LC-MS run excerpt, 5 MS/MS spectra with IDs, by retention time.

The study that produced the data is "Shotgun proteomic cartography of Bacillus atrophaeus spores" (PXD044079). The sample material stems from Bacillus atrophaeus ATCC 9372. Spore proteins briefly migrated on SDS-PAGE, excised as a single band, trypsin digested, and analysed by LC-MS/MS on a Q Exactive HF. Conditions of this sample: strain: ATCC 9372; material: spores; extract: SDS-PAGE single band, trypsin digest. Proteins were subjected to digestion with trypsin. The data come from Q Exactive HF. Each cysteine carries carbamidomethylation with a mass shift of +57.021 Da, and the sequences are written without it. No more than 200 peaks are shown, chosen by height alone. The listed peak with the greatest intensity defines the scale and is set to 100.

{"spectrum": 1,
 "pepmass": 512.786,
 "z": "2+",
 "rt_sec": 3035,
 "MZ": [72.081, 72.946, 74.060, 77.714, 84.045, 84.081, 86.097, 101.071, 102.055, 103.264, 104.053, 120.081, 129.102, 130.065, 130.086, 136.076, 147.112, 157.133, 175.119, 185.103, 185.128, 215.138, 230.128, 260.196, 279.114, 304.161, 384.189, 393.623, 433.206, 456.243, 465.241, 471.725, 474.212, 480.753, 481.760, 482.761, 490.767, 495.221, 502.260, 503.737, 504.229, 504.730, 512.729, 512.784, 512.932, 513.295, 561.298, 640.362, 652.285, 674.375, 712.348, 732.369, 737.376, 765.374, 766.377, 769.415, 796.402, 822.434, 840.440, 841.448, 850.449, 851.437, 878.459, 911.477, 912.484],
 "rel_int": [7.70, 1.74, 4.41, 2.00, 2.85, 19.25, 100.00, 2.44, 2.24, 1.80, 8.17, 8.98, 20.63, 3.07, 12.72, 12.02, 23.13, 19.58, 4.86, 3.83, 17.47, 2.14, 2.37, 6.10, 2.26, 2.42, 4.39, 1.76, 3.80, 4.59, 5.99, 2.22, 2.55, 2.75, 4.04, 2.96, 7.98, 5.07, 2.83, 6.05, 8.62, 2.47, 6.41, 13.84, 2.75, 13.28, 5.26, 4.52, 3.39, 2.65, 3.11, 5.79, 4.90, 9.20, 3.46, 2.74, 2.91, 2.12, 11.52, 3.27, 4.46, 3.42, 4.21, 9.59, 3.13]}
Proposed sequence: IAAEGSTLIK plus a sodium ion in place of a proton (+21.982 Da), site not determined
Assignment confidence: fairly high, 90%
Not ruled out: nothing close
Protein: Elongation factor Ts (tsf, A0ABM5LWE4)
Taxon: Bacillus atrophaeus
Assignments: 147.11 y1, 260.20 y2, 840.44 y8, 911.48 y9, 456.24 y9^2, 185.13 b2, 652.29 b7, 765.37 b8, 878.46 b9, 129.10 y1-18, 130.09 y1-17, 822.43 y8-18, 157.13 a2, 737.38 a8, 512.78 p^2, 215.14 internal TL, 74.06 immonium T, 84.08 immonium K-17, 86.10 immonium L/I, 766.38 b8 M+1, 841.45 y8 M+1, 912.48 y9 M+1

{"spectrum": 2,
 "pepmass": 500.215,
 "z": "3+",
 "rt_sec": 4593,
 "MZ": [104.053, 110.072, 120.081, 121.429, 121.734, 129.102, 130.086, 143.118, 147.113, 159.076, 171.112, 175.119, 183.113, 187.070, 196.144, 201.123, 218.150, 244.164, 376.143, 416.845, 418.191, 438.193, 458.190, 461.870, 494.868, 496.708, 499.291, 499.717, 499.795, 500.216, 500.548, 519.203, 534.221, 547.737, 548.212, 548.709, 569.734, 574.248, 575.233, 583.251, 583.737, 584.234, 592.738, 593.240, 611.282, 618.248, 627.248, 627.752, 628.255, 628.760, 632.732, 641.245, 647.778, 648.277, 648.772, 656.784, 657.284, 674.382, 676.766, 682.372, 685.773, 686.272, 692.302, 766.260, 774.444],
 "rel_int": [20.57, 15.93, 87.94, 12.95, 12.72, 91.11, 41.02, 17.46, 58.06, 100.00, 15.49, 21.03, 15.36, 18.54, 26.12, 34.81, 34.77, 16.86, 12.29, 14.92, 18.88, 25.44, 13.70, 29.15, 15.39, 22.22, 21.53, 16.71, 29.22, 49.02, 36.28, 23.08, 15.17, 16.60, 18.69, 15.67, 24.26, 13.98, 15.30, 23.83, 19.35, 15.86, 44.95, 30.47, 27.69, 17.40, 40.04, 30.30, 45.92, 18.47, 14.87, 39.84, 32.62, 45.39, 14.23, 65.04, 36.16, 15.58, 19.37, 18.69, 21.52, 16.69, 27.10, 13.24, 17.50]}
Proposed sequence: DAFLQHIECEAK with a calcium ion in place of two protons (+37.947 Da); the site is not settled
Assignment confidence: fairly high, 90%
Not ruled out: nothing close
Protein: DUF4097 domain-containing protein (BATR1942_15440, A0ABM5M1I2)
Taxon: Bacillus atrophaeus
Assignments: 147.11 y1, 218.15 y2, 583.25 y9^2, 656.78 y10^2, 438.19 y10^3, 692.30 y11^2, 461.87 y11^3, 187.07 b2, 496.71 b8^2, 641.25 b10^2, 676.77 b11^2, 129.10 y1-18, 130.09 y1-17, 201.12 y2-17, 574.25 y9-18^2, 647.78 y10-18^2, 648.28 y10-17^2, 632.73 b10-17^2, 159.08 a2, 500.22 p^3, 110.07 immonium H, 120.08 immonium F, 500.55 p^3 M+1, 657.28 y10^2 M+1

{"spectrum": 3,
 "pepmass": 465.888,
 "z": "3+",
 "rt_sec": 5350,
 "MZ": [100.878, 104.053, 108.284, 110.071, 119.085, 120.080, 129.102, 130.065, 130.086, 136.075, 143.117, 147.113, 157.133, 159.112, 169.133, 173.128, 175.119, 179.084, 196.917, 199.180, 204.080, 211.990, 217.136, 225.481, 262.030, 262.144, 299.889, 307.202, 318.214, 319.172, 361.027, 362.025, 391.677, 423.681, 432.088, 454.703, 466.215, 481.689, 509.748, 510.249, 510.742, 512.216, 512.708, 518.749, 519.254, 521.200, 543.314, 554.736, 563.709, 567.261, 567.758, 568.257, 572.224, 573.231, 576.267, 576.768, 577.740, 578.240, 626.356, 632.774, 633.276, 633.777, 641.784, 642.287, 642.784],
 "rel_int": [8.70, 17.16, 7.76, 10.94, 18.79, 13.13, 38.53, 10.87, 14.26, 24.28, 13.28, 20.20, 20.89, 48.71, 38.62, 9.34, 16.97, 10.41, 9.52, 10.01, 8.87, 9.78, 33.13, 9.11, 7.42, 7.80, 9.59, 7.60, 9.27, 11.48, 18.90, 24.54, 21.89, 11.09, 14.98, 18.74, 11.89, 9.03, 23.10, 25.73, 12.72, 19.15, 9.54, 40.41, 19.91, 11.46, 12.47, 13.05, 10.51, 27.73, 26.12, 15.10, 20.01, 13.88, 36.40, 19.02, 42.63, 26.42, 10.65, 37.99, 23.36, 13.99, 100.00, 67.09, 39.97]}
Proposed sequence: IMDVNELPEGIK + a calcium ion in place of two protons (+37.947 Da) (site open)
Assignment confidence: fairly high, 90%
Not ruled out: nothing close
Protein: Intracellular serine protease (BATR1942_04315, A0ABM5LVQ0)
Taxon: Bacillus atrophaeus
Assignments: 147.11 y1, 159.11 y3^2, 543.31 y5, 518.75 y9^2, 576.27 y10^2, 641.78 y11^2, 129.10 y1-18, 130.09 y1-17, 509.75 y9-18^2, 567.26 y10-18^2, 632.77 y11-18^2, 217.14 a2, 104.05 immonium M, 510.25 y9-18^2 M+1, 519.25 y9^2 M+1, 567.76 y10-18^2 M+1, 568.26 y10-18^2 M+2, 576.77 y10^2 M+1, 633.28 y11-18^2 M+1, 633.78 y11-18^2 M+2, 642.29 y11^2 M+1, 642.78 y11^2 M+2

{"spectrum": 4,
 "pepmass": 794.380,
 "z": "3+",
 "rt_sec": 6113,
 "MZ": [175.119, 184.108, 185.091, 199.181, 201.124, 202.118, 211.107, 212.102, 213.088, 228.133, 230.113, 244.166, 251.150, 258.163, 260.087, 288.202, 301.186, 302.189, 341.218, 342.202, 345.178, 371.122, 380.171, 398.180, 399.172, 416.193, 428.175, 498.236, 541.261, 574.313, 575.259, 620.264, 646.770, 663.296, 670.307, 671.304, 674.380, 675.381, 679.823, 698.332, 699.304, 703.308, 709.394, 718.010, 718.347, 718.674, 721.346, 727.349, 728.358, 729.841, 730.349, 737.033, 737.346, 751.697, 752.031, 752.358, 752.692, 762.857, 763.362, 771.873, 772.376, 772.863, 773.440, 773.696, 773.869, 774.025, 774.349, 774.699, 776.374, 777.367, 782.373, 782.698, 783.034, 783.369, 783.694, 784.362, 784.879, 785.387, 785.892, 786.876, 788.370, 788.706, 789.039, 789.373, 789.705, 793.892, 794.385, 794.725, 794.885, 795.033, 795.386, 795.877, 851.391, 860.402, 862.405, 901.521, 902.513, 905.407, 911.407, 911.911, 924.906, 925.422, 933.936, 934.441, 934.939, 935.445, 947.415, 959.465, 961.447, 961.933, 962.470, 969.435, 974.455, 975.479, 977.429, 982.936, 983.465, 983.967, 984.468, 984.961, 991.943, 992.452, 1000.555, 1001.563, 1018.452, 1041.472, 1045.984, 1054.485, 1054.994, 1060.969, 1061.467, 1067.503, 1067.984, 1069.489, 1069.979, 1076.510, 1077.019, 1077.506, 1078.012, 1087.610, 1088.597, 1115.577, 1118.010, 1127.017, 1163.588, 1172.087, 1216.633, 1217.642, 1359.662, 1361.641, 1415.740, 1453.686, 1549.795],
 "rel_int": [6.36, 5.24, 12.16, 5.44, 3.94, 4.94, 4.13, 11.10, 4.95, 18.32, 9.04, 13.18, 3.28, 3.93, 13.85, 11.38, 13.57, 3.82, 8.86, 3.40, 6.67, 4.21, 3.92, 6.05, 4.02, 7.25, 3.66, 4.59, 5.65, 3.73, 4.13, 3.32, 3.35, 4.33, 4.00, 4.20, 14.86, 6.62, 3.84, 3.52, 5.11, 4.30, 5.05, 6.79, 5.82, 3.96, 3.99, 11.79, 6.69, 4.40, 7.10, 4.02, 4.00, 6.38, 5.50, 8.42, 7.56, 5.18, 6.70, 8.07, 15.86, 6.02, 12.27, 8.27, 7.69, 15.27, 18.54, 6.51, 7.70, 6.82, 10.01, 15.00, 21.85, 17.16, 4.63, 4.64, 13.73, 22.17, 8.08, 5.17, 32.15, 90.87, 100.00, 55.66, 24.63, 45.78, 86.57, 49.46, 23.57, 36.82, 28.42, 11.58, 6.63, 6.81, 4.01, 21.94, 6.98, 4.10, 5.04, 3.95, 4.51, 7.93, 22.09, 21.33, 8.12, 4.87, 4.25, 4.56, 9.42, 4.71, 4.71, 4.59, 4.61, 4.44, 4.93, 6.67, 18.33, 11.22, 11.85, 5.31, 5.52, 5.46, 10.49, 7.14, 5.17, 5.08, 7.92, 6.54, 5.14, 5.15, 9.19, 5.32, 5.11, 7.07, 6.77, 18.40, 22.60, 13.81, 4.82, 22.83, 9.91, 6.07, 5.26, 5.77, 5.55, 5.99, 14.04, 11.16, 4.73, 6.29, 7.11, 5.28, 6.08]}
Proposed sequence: QTWVFEHPIFVNSEGTAVGPK plus a calcium ion in place of two protons (+37.947 Da), site not determined
Assignment confidence: fairly high, 90%
Not ruled out: nothing close
Protein: Stage V sporulation protein AD (BATR1942_09985, A0ABM5LYG5)
Taxon: Bacillus atrophaeus
Assignments: 244.17 y2, 301.19 y3, 1453.69 y14, 727.35 y14^2, 860.40 y16^2, 933.94 y17^2, 983.47 y18^2, 1076.51 y19^2, 718.01 y19^3, 1127.02 y20^2, 230.11 b2, 416.19 b3, 905.41 b15^2, 1069.49 b19^2, 1118.01 b20^2, 670.31 y13-17^2, 786.88 y15-18^2, 851.39 y16-18^2, 925.42 y17-17^2, 974.46 y18-18^2, 1067.50 y19-18^2, 1067.98 y19-17^2, 212.10 b2-18, 213.09 b2-17, 398.18 b3-18, 399.17 b3-17, 498.24 b4-17, 774.35 b6-17, 911.41 b7-17, 784.88 b13-17^2, 947.42 b16-17^2, 982.94 b17-17^2, 1060.97 b19-17^2, 202.12 a2, 788.37 p-18^3, 788.71 p-17^3, 228.13 internal AVG, 302.19 y3 M+1, 718.35 y19^3 M+1, 785.39 b13-17^2 M+1, 785.89 b13-17^2 M+2, 789.04 p-17^3 M+1, 789.37 p-17^3 M+2, 789.71 p-17^3 M+3, 934.44 y17^2 M+1, 934.94 y17^2 M+2, 935.45 y17^2 M+3, 983.97 y18^2 M+1, 984.47 y18^2 M+2, 1061.47 b19-17^2 M+1, 1077.02 y19^2 M+1

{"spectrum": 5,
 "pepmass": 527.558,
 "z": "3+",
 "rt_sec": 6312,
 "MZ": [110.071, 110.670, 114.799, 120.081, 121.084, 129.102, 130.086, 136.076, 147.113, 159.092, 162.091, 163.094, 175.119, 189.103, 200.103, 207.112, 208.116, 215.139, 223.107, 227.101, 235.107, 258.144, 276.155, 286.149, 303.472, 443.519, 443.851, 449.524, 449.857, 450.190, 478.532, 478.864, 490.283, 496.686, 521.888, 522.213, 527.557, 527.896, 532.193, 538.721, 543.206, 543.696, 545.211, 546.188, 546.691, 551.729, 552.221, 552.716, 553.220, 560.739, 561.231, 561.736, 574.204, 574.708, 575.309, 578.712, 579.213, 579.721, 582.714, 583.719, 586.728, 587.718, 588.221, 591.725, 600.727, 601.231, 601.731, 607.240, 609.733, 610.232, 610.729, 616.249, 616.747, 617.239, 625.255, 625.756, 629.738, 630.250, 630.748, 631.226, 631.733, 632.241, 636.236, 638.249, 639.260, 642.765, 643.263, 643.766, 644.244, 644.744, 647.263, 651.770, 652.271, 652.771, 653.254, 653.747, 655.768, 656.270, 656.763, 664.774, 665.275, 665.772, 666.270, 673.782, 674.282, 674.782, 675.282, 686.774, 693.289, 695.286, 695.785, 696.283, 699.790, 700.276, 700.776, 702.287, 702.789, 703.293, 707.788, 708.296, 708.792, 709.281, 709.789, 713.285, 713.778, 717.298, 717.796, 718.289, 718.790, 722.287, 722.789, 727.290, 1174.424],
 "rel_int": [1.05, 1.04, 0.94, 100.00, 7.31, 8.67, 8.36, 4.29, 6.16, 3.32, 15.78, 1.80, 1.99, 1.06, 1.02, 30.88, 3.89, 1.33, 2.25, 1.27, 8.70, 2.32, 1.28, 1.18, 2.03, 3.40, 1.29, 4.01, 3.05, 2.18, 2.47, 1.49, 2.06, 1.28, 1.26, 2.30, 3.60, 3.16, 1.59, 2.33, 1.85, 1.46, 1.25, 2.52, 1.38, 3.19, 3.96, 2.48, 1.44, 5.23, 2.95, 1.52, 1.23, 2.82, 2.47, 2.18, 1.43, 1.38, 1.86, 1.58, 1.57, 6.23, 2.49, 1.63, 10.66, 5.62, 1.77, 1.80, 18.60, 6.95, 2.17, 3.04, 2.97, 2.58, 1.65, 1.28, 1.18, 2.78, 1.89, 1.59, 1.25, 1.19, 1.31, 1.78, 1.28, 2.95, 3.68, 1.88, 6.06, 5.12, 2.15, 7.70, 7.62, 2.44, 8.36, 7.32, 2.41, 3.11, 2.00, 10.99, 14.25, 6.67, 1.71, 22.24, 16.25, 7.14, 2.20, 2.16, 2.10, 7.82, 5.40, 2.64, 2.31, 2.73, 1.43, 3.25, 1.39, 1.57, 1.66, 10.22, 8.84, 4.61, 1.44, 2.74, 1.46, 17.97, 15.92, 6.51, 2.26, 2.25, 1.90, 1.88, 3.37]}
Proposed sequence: FSPENWYETIEK with a calcium ion in place of two protons (+37.947 Da) (unlocalised)
Assignment confidence: fairly high, 90%
Not ruled out: nothing close
Protein: acetate--CoA ligase (BATR1942_12650, A0ABM5M020)
Taxon: Bacillus atrophaeus
Assignments: 147.11 y1, 276.16 y2, 490.28 y4, 560.74 y8^2, 625.26 y9^2, 673.78 y10^2, 449.52 y10^3, 717.30 y11^2, 478.53 y11^3, 235.11 b2, 129.10 y1-18, 130.09 y1-17, 258.14 y2-18, 639.26 y5-18, 551.73 y8-18^2, 552.22 y8-17^2, 616.25 y9-18^2, 664.77 y10-18^2, 665.28 y10-17^2, 708.30 y11-18^2, 1174.42 b9-18, 207.11 a2, 527.56 p^3, 215.14 internal TI, 227.10 internal PE, 120.08 immonium F, 136.08 immonium Y, 159.09 immonium W, 121.08 immonium F M+1, 208.12 a2 M+1, 449.86 y10^3 M+1, 450.19 y10^3 M+2, 478.86 y11^3 M+1, 527.90 p^3 M+1, 616.75 y9-18^2 M+1, 625.76 y9^2 M+1, 665.77 y10-17^2 M+1, 666.27 y10-17^2 M+2, 674.28 y10^2 M+1, 674.78 y10^2 M+2, 675.28 y10^2 M+3, 708.79 y11-18^2 M+1, 717.80 y11^2 M+1